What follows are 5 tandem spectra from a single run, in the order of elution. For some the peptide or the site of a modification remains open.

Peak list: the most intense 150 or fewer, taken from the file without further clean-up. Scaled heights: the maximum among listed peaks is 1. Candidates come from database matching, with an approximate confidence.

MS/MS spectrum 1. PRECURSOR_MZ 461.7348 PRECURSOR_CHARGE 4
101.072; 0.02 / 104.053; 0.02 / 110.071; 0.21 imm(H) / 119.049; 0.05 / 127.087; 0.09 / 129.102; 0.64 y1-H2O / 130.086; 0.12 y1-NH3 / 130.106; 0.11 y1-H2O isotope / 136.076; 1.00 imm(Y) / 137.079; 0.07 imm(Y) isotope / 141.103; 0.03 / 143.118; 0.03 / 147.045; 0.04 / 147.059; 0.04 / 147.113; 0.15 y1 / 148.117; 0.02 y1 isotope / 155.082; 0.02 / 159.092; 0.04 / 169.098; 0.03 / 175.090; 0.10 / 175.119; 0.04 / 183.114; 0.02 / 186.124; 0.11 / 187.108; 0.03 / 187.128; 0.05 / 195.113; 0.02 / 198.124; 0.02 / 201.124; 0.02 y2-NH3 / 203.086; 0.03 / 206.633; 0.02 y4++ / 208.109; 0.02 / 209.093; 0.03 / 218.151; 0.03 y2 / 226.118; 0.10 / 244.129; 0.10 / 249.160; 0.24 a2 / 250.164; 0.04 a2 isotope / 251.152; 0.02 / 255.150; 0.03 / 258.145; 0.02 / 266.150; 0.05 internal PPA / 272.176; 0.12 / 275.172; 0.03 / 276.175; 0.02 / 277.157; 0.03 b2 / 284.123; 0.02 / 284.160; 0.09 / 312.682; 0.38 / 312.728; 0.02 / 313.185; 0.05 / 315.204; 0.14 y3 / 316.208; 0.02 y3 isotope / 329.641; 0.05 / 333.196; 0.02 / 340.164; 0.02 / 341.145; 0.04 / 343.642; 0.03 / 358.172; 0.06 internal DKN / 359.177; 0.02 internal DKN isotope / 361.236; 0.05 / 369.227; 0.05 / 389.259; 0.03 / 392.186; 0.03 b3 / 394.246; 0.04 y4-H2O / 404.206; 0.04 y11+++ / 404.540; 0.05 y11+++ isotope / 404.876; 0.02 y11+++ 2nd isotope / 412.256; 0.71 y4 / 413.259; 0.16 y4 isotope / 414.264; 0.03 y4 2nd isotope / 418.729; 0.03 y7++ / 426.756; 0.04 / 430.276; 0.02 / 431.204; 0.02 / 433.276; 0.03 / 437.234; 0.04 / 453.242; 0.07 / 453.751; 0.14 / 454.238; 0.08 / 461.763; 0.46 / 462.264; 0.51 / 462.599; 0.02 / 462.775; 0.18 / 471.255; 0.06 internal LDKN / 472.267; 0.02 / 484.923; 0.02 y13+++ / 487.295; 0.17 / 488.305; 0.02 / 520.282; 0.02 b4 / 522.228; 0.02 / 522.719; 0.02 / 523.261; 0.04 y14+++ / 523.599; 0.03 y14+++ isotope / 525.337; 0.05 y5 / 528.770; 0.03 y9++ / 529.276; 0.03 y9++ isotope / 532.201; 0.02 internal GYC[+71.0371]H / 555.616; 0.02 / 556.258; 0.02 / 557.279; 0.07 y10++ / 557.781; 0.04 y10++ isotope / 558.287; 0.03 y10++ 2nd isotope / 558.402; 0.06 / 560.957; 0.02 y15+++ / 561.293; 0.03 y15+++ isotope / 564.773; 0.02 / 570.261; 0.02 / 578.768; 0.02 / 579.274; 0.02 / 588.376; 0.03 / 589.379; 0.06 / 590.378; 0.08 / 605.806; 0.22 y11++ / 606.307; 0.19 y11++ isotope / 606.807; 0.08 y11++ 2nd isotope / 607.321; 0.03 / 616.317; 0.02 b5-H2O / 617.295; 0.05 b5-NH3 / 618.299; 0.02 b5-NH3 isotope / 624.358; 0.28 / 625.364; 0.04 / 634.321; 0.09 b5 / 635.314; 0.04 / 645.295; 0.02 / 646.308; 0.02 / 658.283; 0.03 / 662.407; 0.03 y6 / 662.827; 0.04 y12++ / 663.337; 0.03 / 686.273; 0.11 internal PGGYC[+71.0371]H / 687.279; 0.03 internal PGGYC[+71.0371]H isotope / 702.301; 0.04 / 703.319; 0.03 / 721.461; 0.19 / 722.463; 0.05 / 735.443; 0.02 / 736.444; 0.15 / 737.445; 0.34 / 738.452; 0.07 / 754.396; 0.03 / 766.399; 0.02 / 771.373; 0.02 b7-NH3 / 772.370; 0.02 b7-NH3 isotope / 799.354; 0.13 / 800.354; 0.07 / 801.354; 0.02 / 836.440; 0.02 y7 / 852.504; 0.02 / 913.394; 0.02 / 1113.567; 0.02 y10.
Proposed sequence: YLDKNPGGYC[+71.0371]HIPPAK (0.90)
Molecular formula: C84H126N22O23S
Matched intensity: 48%
Bonds covered: 14 of 15
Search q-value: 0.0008

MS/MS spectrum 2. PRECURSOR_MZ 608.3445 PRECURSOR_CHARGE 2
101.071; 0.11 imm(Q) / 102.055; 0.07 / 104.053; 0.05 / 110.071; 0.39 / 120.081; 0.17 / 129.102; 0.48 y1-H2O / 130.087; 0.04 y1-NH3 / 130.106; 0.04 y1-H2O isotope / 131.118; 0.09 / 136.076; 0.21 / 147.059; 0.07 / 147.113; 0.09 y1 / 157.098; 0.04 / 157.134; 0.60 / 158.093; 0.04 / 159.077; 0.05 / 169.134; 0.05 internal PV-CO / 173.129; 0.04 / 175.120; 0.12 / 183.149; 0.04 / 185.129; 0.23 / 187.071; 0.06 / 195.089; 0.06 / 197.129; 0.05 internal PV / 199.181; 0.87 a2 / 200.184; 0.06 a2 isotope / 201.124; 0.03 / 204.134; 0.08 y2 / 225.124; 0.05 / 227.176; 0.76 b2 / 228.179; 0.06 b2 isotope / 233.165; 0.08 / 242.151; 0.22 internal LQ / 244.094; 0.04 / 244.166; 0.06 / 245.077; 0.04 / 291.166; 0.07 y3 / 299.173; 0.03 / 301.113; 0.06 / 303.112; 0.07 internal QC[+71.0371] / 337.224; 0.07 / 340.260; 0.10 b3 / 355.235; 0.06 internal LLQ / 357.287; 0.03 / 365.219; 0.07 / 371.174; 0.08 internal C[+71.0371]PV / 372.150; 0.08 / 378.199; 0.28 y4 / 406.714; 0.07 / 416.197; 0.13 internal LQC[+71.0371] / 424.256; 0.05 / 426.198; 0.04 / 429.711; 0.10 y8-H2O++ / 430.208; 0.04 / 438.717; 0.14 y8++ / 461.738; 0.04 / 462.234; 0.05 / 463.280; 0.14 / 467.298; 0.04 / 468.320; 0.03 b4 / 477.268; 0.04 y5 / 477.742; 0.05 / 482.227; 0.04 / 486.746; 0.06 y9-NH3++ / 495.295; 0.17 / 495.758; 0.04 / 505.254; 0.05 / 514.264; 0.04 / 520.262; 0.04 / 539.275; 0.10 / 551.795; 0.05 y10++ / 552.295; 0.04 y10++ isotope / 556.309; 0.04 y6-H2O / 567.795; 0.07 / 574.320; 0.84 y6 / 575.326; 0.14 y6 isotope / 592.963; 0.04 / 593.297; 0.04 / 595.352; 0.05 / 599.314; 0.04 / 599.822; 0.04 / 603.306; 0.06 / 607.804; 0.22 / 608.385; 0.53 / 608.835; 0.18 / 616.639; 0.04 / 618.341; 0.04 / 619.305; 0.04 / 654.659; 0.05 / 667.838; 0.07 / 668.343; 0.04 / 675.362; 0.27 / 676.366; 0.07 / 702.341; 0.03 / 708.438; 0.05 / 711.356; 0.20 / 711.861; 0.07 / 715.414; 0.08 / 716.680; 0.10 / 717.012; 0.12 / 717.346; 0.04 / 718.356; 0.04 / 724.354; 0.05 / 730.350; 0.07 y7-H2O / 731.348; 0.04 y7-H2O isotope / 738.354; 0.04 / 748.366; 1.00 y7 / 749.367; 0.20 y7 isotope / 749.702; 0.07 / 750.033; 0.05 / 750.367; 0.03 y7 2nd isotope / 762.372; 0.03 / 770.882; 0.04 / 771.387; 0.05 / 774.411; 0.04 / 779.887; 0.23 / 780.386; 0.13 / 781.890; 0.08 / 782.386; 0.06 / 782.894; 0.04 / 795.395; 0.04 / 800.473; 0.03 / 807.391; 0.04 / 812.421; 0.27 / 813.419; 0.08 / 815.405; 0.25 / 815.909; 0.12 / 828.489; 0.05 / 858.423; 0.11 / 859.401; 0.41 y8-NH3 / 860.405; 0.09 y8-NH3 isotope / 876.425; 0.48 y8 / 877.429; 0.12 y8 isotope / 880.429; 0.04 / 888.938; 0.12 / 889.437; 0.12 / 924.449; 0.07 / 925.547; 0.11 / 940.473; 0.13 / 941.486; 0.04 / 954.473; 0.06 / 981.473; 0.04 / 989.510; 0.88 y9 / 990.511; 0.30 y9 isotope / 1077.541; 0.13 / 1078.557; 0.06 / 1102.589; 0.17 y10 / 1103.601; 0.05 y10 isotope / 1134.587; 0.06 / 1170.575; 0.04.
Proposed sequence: ILLQC[+71.0371]PVSSGK (0.90)
Molecular formula: C53H94N14O16S
Matched intensity: 49%
Bonds covered: 10 of 10
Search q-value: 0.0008

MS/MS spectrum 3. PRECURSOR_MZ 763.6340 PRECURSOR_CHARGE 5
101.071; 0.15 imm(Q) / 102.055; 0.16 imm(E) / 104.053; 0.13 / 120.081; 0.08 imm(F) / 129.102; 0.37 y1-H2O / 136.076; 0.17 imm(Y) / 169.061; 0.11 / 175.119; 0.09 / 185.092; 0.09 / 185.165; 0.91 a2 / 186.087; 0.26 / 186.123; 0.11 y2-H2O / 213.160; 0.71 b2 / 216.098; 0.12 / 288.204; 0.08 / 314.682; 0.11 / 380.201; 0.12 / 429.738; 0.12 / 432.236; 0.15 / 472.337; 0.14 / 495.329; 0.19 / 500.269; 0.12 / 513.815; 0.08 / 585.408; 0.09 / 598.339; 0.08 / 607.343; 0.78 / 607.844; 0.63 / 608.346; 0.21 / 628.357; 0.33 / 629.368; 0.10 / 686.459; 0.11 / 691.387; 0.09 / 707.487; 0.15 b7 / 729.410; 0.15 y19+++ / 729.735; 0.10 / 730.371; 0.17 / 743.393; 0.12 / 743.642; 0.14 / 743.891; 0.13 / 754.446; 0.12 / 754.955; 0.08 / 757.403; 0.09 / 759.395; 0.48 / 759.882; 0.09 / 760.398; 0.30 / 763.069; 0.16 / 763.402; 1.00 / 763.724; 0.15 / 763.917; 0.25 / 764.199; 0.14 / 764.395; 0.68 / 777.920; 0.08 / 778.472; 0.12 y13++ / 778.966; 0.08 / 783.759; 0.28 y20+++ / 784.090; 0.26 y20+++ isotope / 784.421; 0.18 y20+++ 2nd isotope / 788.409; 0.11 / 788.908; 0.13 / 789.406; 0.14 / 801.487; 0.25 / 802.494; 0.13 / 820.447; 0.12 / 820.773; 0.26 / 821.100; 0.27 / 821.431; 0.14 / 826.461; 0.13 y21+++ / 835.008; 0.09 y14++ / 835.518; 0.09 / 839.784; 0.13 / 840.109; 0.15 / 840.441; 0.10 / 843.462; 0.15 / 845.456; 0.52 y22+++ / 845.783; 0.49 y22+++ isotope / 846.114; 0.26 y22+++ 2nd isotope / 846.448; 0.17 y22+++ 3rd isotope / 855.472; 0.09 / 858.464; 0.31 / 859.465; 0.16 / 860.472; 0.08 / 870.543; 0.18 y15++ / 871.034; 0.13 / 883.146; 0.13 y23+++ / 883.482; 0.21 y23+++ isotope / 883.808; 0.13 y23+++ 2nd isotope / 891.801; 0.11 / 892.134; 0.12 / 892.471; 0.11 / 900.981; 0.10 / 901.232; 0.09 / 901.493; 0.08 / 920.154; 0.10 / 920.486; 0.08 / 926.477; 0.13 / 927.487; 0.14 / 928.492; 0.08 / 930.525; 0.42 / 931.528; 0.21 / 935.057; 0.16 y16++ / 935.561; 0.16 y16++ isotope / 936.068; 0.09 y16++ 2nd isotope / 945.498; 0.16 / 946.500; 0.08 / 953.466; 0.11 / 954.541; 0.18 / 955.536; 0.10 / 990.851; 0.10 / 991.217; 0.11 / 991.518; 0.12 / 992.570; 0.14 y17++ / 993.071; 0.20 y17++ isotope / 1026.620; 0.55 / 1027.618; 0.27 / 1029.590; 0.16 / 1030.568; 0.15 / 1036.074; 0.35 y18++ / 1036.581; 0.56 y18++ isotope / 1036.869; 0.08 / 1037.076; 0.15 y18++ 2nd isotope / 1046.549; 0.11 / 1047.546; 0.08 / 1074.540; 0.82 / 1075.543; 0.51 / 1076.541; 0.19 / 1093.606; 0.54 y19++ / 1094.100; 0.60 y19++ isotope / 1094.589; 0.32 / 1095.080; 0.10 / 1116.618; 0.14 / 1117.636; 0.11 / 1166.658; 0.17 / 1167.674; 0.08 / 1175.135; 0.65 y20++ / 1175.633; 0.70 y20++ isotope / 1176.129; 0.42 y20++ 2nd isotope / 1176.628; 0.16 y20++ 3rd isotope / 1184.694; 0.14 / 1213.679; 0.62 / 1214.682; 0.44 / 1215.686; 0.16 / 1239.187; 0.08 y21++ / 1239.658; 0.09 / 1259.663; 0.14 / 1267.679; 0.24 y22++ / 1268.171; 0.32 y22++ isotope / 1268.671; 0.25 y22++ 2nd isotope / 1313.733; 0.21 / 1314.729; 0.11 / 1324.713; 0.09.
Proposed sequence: IVVGKPIPFSQLGQYDSDEAIVSHLRLRTYLLGK at M+1 (0.85)
Molecular formula: C175H282N46O49
Matched intensity: 37%
Bonds covered: 13 of 33
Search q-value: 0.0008

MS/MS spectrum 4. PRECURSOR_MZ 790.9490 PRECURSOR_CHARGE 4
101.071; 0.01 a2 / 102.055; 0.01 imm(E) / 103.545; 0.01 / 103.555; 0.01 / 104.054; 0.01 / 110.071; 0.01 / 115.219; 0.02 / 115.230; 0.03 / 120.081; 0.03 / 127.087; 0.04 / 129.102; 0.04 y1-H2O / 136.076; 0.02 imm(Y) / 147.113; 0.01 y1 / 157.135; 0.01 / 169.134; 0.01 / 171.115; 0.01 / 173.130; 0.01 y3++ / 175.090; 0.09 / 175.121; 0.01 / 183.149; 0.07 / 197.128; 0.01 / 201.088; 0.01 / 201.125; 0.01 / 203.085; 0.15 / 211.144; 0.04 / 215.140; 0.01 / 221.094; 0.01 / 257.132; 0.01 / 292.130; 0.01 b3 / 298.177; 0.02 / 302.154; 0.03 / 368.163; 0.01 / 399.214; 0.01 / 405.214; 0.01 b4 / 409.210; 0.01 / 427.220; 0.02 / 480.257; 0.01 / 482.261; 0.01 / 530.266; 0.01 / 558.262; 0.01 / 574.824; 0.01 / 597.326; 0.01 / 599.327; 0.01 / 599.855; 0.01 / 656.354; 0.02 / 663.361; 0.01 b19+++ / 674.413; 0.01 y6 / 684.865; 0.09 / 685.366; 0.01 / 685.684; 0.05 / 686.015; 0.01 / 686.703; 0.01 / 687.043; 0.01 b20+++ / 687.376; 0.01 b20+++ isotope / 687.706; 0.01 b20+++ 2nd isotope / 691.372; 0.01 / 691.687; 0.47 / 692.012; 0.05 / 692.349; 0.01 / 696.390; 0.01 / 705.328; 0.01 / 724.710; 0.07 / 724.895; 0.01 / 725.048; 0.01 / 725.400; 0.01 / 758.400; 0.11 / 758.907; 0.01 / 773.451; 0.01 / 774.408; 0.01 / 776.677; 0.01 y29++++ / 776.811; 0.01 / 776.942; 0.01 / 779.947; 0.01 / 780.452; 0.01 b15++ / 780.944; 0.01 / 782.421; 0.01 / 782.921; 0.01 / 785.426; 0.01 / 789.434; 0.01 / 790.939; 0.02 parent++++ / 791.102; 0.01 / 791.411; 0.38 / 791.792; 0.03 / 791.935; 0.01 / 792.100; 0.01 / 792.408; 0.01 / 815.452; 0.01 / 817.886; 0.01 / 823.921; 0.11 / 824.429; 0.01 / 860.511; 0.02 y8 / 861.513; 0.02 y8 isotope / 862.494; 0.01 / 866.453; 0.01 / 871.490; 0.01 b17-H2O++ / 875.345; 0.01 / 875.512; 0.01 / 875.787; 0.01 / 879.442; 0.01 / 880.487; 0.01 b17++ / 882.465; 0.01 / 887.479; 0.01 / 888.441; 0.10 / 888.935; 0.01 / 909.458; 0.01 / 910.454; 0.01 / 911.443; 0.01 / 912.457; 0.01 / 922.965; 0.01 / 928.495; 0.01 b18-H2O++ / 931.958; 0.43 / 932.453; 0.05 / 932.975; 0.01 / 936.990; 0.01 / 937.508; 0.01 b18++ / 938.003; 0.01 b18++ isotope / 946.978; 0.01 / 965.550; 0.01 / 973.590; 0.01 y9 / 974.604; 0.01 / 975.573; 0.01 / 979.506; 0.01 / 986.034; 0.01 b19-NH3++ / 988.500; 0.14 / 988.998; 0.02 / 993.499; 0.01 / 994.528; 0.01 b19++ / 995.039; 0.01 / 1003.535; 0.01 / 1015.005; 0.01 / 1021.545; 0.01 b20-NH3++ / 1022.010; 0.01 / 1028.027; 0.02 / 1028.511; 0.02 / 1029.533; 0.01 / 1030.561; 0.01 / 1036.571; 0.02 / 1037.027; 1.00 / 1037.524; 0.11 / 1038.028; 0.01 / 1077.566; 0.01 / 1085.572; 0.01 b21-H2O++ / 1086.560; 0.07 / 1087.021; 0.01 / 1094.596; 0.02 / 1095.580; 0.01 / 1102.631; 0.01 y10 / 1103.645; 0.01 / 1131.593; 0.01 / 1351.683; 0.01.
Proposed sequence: GAYLLNKTLKSALAN[+0.9840]AENNAELSVDTLVVK (0.20) or GAYLLN[+0.9840]KTLKSALANAENNAELSVDTLVVK (0.20) or GAYLLNKTLKSALANAENNAELSVDTLVVK at M+1 (0.10) or GAYLLNKTLKSALANAENN[+0.9840]AELSVDTLVVK (0.05)
A deamidated peptide is hard to tell from a heavier isotope of the unmodified one.

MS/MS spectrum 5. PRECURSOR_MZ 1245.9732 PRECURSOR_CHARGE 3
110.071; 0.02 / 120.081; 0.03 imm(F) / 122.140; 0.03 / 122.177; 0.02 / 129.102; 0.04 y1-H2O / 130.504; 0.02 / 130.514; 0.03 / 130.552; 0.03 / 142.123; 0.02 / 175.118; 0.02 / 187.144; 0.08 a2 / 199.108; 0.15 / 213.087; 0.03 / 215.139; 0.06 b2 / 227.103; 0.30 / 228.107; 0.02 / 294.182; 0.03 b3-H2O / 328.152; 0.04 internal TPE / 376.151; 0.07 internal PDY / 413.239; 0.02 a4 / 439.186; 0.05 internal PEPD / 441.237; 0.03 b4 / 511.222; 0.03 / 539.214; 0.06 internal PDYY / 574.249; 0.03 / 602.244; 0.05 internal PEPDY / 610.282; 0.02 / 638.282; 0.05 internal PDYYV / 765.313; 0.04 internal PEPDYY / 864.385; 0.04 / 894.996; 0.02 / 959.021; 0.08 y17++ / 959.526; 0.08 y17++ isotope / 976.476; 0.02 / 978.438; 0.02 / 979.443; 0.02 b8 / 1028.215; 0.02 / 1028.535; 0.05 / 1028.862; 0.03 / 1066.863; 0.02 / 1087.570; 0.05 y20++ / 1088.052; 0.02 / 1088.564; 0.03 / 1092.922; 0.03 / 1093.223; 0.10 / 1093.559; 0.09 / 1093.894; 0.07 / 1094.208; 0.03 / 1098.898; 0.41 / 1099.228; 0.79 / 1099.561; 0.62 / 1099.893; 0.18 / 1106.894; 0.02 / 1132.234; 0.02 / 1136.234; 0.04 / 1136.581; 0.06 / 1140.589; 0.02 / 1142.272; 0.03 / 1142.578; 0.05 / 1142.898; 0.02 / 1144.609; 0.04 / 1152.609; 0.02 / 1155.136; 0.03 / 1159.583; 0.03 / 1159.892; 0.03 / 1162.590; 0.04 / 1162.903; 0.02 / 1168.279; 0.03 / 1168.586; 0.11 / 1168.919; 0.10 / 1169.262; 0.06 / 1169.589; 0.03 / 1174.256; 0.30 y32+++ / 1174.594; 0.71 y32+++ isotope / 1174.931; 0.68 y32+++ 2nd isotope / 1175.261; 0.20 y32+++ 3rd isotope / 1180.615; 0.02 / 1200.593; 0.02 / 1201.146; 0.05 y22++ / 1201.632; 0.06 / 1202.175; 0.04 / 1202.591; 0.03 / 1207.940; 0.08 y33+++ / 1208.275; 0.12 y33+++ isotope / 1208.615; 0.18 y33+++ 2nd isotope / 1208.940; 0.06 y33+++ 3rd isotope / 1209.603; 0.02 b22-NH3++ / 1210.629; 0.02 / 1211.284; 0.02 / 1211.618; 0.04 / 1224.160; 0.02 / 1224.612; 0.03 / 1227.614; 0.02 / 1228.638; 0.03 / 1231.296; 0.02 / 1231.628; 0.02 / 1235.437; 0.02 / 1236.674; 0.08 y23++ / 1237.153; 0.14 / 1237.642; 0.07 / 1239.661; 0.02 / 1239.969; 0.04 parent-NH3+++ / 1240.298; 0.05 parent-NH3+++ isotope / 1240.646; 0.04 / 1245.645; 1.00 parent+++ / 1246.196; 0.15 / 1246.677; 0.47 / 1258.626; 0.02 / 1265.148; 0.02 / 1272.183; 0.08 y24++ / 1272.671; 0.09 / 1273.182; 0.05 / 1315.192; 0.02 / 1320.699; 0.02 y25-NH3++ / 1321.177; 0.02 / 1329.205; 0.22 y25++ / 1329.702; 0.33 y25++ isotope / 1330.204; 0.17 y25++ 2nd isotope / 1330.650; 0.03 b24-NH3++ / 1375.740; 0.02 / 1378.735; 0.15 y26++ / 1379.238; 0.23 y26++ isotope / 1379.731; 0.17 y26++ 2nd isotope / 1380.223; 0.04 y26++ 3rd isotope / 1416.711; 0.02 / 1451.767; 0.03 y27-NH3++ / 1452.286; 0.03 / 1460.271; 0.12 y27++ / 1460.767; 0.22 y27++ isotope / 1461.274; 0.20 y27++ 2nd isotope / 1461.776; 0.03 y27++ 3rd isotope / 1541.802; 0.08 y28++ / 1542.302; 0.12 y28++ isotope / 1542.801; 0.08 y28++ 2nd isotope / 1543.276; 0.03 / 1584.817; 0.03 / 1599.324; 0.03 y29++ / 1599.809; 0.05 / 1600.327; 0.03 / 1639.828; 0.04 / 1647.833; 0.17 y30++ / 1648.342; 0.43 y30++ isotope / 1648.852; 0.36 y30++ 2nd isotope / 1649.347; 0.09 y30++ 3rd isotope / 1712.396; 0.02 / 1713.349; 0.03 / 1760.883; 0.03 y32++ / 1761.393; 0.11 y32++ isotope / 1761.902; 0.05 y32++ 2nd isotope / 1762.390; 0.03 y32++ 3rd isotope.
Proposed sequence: ITPEPDYYVNAANLAADEFLARNQRPAAAQFLGK at M+1 (0.90)
Molecular formula: C168H256N46O51
Matched intensity: 57%
Bonds covered: 13 of 33
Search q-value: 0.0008

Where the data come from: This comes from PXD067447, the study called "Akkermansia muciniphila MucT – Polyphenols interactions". Sampled organism(s): Akkermansia muciniphila ATCC BAA-835. The sample: strain: MucT (ATCC BAA-835); material: cells; medium: basal medium; treatment: vehicle control; time: 21 h. The proteins had been digested by trypsin. Note that the data were acquired on Orbitrap Exploris 480 with HCD fragmentation.